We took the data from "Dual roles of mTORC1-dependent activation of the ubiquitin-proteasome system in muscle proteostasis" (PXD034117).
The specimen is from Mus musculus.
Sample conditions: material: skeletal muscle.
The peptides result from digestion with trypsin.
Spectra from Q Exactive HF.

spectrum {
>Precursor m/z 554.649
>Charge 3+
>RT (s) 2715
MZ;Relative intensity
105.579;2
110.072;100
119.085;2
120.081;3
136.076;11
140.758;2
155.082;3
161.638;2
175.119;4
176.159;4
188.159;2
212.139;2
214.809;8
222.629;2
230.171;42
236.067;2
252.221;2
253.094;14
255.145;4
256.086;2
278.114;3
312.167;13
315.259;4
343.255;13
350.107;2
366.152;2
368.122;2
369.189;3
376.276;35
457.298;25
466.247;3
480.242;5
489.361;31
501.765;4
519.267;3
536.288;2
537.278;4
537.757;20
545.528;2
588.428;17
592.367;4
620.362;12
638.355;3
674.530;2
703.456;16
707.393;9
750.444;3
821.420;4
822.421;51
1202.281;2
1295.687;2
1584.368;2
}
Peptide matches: {"[TMT6plex]-LNYSDHDVIK[TMT6plex]": "99%"}
Mods: a TMT 6/10/11-plex tag on the N-terminus and a TMT 6/10/11-plex tag on K10; Elemental formula: C69[13C]8H122N16[15N]2O22; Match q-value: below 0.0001; Measured neutral mass: 1660.925 Da
Ion assignments: imm(H) at 110.07; imm(Y) at 136.08; cleaved tag at 230.17; int. DH at 253.09; int. NY at 278.11; a1 at 315.26; b1 at 343.26; int. DHD at 368.12; y1 at 376.28; b2 at 457.30; b6^2+ at 480.24; y2 at 489.36; b7^2+ at 537.76; y3 at 588.43; a3 at 592.37; b3 at 620.36; y4 at 703.46; b4 at 707.39; b5 at 822.42